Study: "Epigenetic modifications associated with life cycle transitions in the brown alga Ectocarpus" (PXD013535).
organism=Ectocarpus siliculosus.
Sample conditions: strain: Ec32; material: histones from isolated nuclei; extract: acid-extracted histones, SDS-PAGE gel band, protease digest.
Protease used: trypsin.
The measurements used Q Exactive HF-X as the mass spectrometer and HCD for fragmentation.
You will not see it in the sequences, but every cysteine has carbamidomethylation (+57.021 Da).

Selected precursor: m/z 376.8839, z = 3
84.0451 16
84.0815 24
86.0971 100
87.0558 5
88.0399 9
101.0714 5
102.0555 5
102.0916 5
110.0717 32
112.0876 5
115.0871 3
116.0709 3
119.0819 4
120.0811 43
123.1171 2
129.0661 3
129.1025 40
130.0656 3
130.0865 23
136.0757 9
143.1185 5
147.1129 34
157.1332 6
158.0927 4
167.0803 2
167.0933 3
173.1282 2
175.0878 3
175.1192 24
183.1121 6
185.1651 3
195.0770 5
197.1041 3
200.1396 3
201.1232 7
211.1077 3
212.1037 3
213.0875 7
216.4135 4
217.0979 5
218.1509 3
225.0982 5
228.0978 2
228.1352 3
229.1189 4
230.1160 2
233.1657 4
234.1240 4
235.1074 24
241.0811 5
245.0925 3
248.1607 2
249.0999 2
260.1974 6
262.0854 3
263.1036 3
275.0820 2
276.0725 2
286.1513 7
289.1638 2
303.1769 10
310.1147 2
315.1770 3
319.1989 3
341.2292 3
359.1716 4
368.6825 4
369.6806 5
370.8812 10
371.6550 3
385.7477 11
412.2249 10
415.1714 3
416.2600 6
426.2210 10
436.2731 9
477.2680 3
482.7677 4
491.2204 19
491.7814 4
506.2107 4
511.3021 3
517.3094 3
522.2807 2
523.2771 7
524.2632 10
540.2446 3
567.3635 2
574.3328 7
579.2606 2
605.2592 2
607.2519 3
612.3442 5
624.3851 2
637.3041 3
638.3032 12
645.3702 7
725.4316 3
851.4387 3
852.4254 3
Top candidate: QETGRPSIIK - good, 90%
Molecular formula: C48H85N15O16 | Monoisotopic mass: 1127.6299 Da | Precursor error: -0.0 ppm | Backbone bonds with an ion: 4 of 9 | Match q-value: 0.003 | Observed mass: 1127.630 Da
Assigned peaks: 147.1129 is y1 +K | 260.1974 is y2 +I | 385.7477 is y7 2+ | 436.2731 is y8 2+ +T | 129.1025 is y1-H2O | 130.0865 is y1-NH3 | 491.7814 is y9-H2O 2+ | 241.0811 is b2-NH3 | 369.6806 is b7-H2O 2+ | 851.4387 is b8-H2O | 852.4254 is b8-NH3 | 426.2210 is b8-H2O 2+ | 482.7677 is b9-H2O 2+ | 101.0714 is a1 | 230.1160 is a2 | 370.8812 is prec-H2O 3+ | 315.1770 is internal TGR | 84.0451 is imm E-H2O | 84.0815 is imm K-NH3 | 86.0971 is imm L/I | 102.0555 is imm E | 112.0876 is imm R-NH3